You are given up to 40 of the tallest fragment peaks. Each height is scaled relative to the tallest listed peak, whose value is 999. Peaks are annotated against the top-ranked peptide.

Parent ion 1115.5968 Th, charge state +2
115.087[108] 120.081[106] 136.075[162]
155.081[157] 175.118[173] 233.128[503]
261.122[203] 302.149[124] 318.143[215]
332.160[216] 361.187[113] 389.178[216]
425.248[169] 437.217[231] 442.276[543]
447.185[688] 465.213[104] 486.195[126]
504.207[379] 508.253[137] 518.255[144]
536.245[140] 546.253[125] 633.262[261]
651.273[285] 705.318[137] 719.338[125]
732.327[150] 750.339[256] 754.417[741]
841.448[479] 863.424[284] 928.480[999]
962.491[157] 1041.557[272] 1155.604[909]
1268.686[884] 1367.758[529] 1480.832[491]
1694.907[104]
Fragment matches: no ion series assigned
ID: none found
Observed mass: 2229.179 Da

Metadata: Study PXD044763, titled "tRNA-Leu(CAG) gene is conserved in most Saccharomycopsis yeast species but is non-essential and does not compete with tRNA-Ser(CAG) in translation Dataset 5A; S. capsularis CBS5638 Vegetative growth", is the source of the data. Species sampled: Saccharomycopsis capsularis. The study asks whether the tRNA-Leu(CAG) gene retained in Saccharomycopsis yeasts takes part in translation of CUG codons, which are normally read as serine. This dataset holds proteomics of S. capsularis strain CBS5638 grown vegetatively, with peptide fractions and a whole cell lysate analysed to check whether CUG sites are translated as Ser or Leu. Proteolytic enzyme: trypsin. The mass spectrometer used for acquisition was Q Exactive. The software merged each recognised isotope cluster into one peak at charge 1.